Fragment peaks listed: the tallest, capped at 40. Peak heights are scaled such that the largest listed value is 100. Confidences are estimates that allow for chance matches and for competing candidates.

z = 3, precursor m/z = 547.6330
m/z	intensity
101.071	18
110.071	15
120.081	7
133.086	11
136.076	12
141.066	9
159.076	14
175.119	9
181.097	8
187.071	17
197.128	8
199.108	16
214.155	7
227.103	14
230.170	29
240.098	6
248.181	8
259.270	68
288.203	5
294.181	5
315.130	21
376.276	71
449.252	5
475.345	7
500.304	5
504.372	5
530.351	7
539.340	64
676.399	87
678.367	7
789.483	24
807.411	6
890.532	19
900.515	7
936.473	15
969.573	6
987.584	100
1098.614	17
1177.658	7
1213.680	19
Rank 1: GEQLPEPTLHYK[TMT6plex]
Estimated confidence: high
Next best: none
Modifications: a TMT 6/10/11-plex tag on K12
Formula: C72[13C]4H118N17[15N]O22
Precursor mass error: -0.1 ppm
Intensity explained: 73%
Taxon: Bacillus subtilis
Measured neutral mass: 1639.877 Da
Residues the ladder does not order: G1-E2, P5-E6
Fragment matches: y1 376.28 | y2 539.34 | y3 676.40 | y4 789.48 | y5 890.53 | y6 987.58 | y8 1213.68 | b2 187.07 | b3 315.13 | y6-H2O 969.57 | y7-H2O 1098.61 | a2 159.08 | int. PT-H2O 181.10 | int. PT 199.11 | int. PE 227.10 | int. PTLH 449.25 | immonium Q 101.07 | immonium H 110.07 | immonium Y 136.08 | intact tag 230.17

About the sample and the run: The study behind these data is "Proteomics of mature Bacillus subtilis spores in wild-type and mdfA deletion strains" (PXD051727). Sample: Bacillus subtilis PY79. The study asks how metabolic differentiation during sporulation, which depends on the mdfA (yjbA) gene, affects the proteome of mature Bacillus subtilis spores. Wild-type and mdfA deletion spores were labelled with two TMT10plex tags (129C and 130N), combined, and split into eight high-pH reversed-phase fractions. Recorded for this sample: strain: PY79; material: mature spores; extract: high pH reversed-phase peptide fraction; fraction: 2. Protein digestion was performed with trypsin. The mass spectrometer used for acquisition was Orbitrap Fusion.